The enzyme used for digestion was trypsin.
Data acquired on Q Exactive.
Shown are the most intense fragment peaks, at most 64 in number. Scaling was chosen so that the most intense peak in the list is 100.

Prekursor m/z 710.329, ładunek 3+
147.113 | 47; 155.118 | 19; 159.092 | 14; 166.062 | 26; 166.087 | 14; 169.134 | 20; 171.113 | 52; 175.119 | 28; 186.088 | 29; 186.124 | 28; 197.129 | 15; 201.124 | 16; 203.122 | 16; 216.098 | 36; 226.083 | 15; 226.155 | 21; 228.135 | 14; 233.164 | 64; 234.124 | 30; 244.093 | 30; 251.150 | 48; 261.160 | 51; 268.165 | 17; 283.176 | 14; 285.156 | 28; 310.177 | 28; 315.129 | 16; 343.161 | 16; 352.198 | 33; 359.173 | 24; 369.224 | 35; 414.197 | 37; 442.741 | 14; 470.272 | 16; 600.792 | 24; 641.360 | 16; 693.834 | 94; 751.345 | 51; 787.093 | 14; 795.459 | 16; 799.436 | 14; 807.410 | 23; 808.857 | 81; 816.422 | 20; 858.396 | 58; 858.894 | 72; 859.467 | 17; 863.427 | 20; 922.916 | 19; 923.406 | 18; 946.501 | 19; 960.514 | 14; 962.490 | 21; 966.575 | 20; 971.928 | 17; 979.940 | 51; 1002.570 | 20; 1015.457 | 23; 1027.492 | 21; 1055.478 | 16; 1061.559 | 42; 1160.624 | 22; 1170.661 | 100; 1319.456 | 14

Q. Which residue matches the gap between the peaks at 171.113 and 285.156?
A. The step is 114.043; asparagine (N) has residue mass 114.043 and matches it.

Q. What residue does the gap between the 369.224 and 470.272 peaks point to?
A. They sit 101.048 apart, and that matches threonine (T) (residue mass 101.048).

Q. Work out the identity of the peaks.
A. 175.119 (y1 +R); 369.224 (y3 +PP); 470.272 (y4 +T); 600.792 (y10^2+); 693.834 (y11^2+ +W); 751.345 (y12^2+ +D); 808.857 (y13^2+ +D); 858.396 (y14^2+ +V); 922.916 (y15^2+ +E); 979.940 (y16^2+ +N); 1015.457 (y17^2+ +A); 171.113 (b2 +VA); 285.156 (b3 +N); 414.197 (b4 +E); 352.198 (y3-NH3); 315.129 (int. ANE); 343.161 (int. NEV); 159.092 (imm W); 858.894 (y14^2+ M+1)

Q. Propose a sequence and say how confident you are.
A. VANEVDDWGREC(cam)EVTPPR (99%)

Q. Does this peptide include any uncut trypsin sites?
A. Missed sites: 1, after R10.

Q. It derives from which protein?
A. Acyl-CoA dehydrogenase family member 11 (A0A8C4HCT3), residues 99 to 116 (other genes whose proteins hold it: 2).

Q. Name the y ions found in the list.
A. y1, y3, y4, y10, y11, y12, y13, y14, y15, y16 and y17.

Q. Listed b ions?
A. b2, b3 and b4.